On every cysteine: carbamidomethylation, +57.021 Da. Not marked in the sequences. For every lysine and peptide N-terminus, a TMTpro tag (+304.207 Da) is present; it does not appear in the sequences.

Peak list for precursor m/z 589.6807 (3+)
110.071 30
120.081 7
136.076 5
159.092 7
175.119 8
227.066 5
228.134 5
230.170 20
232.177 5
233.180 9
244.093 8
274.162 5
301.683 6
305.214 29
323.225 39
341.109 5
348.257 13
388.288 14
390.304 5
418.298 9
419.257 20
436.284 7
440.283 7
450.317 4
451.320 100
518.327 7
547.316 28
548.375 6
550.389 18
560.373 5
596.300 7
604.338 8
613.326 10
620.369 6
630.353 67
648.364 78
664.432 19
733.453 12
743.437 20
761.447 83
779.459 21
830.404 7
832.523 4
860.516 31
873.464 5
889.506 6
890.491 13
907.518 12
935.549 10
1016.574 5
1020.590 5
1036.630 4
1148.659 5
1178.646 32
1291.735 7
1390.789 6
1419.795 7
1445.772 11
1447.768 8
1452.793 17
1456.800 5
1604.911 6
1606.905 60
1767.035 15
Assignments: 228.134 is int(VQ), 244.093 is int(QD), 305.214 is whole tag, 419.257 is b1, 451.320 is y1, 547.316 is b2, 550.389 is y2, 620.369 is a3, 630.353 is b3-H2O, 648.364 is b3, 664.432 is y3, 733.453 is a4, 743.437 is b4-H2O, 761.447 is b4, 779.459 is y4, 832.523 is a5, 860.516 is b5, 889.506 is y5-H2O, 890.491 is y5-NH3, 907.518 is y5, 1767.035 is precursor
Proposed sequence: NQTLVQDNVK
Reliability: high
Chemical formula: C64[13C]14H133N17[15N]4O24
Error: +1.1 ppm
Intensity explained: 57%
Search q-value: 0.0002
Source protein: Aquaporin-1 (Aqp1, P29975)
Observed mass: 1766.020 Da

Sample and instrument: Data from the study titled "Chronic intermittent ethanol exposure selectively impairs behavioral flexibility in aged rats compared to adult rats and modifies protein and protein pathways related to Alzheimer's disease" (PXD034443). Origin (species): Rattus norvegicus. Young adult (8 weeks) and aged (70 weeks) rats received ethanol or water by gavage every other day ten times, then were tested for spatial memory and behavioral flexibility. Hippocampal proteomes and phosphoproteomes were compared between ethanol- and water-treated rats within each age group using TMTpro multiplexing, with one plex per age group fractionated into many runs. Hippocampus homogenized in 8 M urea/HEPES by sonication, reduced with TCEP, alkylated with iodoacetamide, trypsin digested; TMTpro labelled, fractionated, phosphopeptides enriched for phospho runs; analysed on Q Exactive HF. Digestion was done with trypsin. For these measurements the instrument was Q Exactive HF.